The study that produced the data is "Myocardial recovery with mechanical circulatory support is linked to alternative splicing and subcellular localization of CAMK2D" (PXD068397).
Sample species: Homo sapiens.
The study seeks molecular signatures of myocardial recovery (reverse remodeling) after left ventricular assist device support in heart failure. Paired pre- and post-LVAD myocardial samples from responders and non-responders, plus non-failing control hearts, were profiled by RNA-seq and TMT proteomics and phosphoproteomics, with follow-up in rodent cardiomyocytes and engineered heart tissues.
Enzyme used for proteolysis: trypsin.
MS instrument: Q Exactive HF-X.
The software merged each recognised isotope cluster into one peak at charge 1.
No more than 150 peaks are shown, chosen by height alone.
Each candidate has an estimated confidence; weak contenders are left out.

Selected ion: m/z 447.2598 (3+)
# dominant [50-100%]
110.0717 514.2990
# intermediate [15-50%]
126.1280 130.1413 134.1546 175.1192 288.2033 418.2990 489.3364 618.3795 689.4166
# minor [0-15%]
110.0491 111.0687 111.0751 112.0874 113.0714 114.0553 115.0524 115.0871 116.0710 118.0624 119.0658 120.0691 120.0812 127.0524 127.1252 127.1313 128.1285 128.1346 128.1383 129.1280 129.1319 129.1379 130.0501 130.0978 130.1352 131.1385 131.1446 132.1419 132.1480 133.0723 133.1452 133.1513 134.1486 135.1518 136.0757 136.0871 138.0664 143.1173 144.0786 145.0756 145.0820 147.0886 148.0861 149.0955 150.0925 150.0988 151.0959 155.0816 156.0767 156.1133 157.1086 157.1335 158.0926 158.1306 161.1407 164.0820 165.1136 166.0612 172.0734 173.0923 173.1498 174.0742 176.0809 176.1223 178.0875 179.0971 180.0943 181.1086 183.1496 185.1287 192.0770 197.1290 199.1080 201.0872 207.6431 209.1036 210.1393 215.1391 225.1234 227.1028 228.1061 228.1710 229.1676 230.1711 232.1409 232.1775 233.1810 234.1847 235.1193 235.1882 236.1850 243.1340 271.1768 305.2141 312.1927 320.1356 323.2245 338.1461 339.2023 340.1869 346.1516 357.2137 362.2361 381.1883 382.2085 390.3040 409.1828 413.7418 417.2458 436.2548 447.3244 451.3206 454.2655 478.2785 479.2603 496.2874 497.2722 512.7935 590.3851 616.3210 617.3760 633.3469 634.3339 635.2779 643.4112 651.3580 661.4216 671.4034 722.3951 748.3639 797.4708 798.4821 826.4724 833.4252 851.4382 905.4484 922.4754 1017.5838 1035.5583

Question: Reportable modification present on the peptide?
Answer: Yes, the peptide is modified: a TMTpro tag on the N-terminus.

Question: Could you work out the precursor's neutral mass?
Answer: From (m/z − 1.00728) × 3 we get 1338.758 Da.

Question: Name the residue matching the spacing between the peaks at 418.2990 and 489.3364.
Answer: Gap: 71.0374 | Match: alanine (A) | Residue mass: 71.0371

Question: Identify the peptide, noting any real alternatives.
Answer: {"(+304.21)-LAEAHPEIR": 0.99}

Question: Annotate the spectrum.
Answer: 110.0717 immonium H, 111.0751 immonium H isotope, 112.0874 immonium R-NH3, 126.1280 reporter ion, 127.1252 reporter ion, 127.1313 reporter ion, 128.1285 reporter ion, 128.1346 reporter ion, 128.1383 reporter ion, 129.1280 reporter ion, 129.1319 reporter ion, 129.1379 reporter ion, 130.1352 reporter ion, 130.1413 reporter ion, 131.1385 reporter ion, 131.1446 reporter ion, 132.1419 reporter ion, 132.1480 reporter ion, 133.1452 reporter ion, 133.1513 reporter ion, 134.1486 reporter ion, 134.1546 reporter ion, 135.1518 reporter ion, 157.1086 y1-H2O, 158.0926 y1-NH3, 173.0923 internal-AE-CO, 175.1192 y1, 176.1223 y1 isotope, 181.1086 internal-AH-CO, 199.1080 internal-PE-CO, 201.0872 internal-AE, 209.1036 internal-AH, 215.1391 internal-EI-CO, 225.1234 internal-EI-H2O, 227.1028 internal-PE, 228.1061 internal-PE isotope, 235.1193 internal-HP, 243.1340 internal-EI, 271.1768 y2-NH3, 288.2033 y2, 305.2141 tag ion, 320.1356 internal-EAH-H2O, 338.1461 internal-EAH, 340.1869 internal-PEI, 390.3040 a1, 409.1828 internal-AEAH, 413.7418 b5++, 417.2458 y3, 418.2990 b1, 489.3364 b2, 496.2874 y4-H2O, 497.2722 y4-NH3, 514.2990 y4, 590.3851 a3, 618.3795 b3, 633.3469 y5-H2O, 634.3339 y5-NH3, 651.3580 y5, 661.4216 a4, 671.4034 b4-H2O, 689.4166 b4, 722.3951 y6, 798.4821 a5, 826.4724 b5, 833.4252 y7-H2O, 851.4382 y7, 905.4484 y8-NH3, 922.4754 y8

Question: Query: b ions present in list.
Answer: b1, b2, b3, b4 and b5.

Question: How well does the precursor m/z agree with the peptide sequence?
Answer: That is an error of -0.3 ppm, since the calculated m/z is 447.2600.

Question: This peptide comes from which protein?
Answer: Cardiomyopathy-associated protein 5 (CMYA5, Q8N3K9), residues 2602 to 2610.

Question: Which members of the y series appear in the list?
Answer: y1, y2, y3, y4, y5, y6, y7 and y8.